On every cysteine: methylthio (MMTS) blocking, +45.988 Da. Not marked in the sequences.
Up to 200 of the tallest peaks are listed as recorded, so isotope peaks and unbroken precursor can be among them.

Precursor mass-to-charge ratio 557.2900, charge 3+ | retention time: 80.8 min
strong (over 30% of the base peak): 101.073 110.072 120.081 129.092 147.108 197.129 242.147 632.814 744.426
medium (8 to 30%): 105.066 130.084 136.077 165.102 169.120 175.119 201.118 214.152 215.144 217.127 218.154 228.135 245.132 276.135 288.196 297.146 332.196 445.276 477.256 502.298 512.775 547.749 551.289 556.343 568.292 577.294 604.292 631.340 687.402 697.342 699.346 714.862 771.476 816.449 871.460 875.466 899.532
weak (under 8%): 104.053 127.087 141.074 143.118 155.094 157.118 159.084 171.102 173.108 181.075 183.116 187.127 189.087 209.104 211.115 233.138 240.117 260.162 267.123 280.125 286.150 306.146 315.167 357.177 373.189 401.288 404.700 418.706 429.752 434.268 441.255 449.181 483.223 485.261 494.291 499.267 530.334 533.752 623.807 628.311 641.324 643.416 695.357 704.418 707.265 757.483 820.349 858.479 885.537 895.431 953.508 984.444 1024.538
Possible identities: {"QLFQEAHEEILNAK": 0.99}
Modified residues: none
Elemental formula: C74H116N20O24
Theoretical neutral mass: 1668.8471 Da
Bond coverage: 10 of 13
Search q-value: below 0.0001
Species: Gallus gallus
Marked peaks:
  218.15 y(2) +AK
  332.20 y(3) +N
  445.28 y(4) +L
  687.40 y(6) +EI
  816.45 y(7) +E
  953.51 y(8) +H
  477.26 y(8)++
  1024.54 y(9) +A
  512.78 y(9)++
  577.29 y(10)++ +E
  641.32 y(11)++ +Q
  714.86 y(12)++ +F
  242.15 b(2) +QL
  315.17 y(3)-NH3
  568.29 y(10)-H2O++
  632.81 y(11)-NH3++
  499.27 b(4)-H2O
  628.31 b(5)-H2O
  699.35 b(6)-H2O
  418.71 b(7)-H2O++
  483.22 b(8)-H2O++
  547.75 b(9)-H2O++
  604.29 b(10)-H2O++
  214.15 a(2)
  551.29 parent-H2O+++
  485.26 internal-EEIL
  110.07 H immonium
  120.08 F immonium

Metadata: This one is from Gallus gallus. Sample details: strain: specific-pathogen-free White Leghorn; material: spleen; time: 4 days post-infection. The proteins underwent trypsin digestion. Mass spectrometer used: Q Exactive.